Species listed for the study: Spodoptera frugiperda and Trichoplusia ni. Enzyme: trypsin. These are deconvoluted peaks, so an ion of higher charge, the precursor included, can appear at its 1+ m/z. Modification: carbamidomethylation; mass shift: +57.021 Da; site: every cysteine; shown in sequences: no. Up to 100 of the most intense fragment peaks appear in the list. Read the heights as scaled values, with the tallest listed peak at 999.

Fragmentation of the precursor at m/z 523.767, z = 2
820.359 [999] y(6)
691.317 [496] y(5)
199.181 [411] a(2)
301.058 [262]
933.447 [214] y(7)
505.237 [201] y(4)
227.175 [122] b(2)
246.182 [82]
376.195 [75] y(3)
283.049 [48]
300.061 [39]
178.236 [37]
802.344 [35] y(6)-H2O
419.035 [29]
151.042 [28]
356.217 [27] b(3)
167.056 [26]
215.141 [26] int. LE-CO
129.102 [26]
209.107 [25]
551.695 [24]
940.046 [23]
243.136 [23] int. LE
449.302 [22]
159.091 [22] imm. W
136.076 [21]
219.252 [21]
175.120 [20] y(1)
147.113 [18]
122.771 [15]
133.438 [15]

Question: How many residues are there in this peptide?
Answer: The peptide is 8 residues long.

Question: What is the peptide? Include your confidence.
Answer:
  LLEWENSR: 99%

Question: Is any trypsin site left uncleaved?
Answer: It has none.

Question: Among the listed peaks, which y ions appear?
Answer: y1, y3, y4, y5, y6 and y7.